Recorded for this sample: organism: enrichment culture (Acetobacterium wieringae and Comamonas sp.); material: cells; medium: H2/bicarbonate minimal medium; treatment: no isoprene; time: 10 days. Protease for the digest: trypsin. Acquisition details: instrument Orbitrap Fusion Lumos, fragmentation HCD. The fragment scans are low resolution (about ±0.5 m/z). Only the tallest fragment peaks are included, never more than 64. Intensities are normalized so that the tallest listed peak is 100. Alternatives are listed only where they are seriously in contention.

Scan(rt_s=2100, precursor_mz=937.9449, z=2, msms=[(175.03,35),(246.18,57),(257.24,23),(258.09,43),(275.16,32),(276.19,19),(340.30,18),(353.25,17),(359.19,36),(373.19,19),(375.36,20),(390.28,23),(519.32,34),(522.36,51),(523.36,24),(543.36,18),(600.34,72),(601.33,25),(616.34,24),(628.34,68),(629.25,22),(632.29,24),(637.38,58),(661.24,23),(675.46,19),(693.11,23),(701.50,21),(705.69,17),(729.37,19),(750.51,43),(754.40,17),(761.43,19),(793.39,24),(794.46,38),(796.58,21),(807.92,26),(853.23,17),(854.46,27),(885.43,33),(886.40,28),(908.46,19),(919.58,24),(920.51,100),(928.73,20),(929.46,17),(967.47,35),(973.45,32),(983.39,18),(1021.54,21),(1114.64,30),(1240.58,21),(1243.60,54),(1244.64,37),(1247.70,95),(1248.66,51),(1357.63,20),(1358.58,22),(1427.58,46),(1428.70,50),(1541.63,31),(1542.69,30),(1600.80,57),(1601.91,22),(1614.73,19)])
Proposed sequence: FIDDHPELFEIEDQK (confidence 99%)
Mods: none; Elemental formula: C85H123N19O29; Neutral mass: 1873.875 Da
Assigned peaks: {"275.16": "y2", "390.28": "y3", "519.32": "y4", "632.29": "y5", "761.43": "y6", "908.46": "y7", "1021.54": "y8", "1247.70": "y10", "693.11": "y11^2+", "750.51": "y12^2+", "1614.73": "y13", "807.92": "y13^2+", "628.34": "b5", "854.46": "b7", "967.47": "b8", "1114.64": "b9", "1243.60": "b10", "1600.80": "b13", "257.24": "y2-18", "373.19": "y3-17", "600.34": "a5", "629.25": "b5 isotope", "1244.64": "b10 isotope", "1248.66": "y10 isotope", "1601.91": "b13 isotope"}